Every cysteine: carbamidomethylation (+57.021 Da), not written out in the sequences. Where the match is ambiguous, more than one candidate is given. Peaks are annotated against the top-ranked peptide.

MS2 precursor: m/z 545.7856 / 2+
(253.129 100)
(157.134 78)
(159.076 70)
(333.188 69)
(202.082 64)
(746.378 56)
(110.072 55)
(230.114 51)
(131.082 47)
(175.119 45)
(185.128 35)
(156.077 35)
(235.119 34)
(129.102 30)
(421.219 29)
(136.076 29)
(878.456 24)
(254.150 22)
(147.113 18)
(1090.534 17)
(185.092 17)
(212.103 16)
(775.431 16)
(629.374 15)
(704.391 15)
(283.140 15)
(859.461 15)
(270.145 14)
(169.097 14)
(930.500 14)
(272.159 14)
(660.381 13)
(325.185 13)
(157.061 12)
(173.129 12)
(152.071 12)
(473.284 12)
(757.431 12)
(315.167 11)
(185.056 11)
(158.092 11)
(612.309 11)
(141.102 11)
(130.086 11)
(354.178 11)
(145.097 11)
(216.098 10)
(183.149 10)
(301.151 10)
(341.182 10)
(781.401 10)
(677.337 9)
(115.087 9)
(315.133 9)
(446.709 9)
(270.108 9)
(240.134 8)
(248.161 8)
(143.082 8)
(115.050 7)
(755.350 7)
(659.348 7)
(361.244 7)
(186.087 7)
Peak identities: y1 156.077 | y2 253.129 | y4 421.219 | y7 677.337 | b2 185.128 | b3 272.159 | y2-H2O 235.119 | b3-H2O 254.150 | b4-H2O 325.185 | a2 157.134 | internal SAA-H2O 212.103 | internal SAA 230.114 | internal ANP 283.140 | internal SAAA 301.151 | internal AANP 354.178 | H immonium 110.072
Likeliest peptide: ALSAAAANPAPH
Confidence: near certain, 99%
Next best: none found
Chemical formula: C47H75N15O15 | Calculated mass: 1089.5567 Da | Error: -0.1 ppm | Share of listed intensity explained: 37% | Observed mass: 1089.557 Da | Specificity: one end was not made by the enzyme | Stretches of unproven order: A1-L2, A6-N8, P9-A10

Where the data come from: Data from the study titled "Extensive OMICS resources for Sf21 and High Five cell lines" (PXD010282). Species listed for the study: Spodoptera frugiperda and Trichoplusia ni. Sample details: strain: Sf21; material: cells; extract: tryptic peptides, high pH reversed-phase prefractionated; method: MaxQuant Andromeda peak list, HCD FTMS. Protease: trypsin. Where isotope peaks gave a fragment's charge, it was converted to its singly charged m/z.